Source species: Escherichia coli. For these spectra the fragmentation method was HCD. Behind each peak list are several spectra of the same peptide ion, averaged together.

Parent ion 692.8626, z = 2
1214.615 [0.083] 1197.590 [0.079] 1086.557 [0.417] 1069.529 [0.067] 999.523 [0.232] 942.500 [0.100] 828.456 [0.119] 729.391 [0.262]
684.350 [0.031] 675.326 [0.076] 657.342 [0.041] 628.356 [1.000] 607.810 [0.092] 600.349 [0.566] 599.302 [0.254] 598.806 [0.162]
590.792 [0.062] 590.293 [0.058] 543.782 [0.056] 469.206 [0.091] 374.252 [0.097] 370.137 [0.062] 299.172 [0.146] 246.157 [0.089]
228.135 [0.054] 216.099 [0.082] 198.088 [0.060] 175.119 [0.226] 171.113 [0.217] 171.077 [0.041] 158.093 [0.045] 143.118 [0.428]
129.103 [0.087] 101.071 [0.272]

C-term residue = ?
Arginine, symbol R.

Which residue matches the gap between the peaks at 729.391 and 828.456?
The gap is 99.065, which matches valine (V), residue mass 99.068.

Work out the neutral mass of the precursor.
Taking the proton mass 1.00728 off the m/z and then multiplying by 2 gives 1383.711 Da.

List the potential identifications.
AVQSGNVEPEKAR
Match probability: 99%

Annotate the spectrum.
101.071 (imm(Q)), 143.118 (a2), 158.093 (y1-NH3), 171.113 (b2), 175.119 (y1), 198.088 (QS-H2O internal), 216.099 (QS internal), 228.135 (VQ internal), 246.157 (y2), 299.172 (b3), 374.252 (y3), 543.782 (y10++), 598.806 (y11-H2O++), 599.302 (y11-NH3++), 600.349 (y5), 607.810 (y11++), 657.342 (y12++), 684.350 (p-NH3++), 729.391 (y6), 828.456 (y7), 942.500 (y8), 999.523 (y9), 1069.529 (y10-NH3), 1086.557 (y10), 1197.590 (y11-NH3), 1214.615 (y11)

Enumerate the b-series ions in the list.
b2 and b3.

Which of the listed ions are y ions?
y1, y2, y3, y5, y6, y7, y8, y9, y10, y11 and y12.

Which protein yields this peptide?
Fe(3+) dicitrate transport protein FecA (fecA, P13036), residues 559 to 571.

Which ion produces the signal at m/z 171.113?
Assignment for m/z 171.113: b2, i.e. the first 2 residues (AV), charge 1+.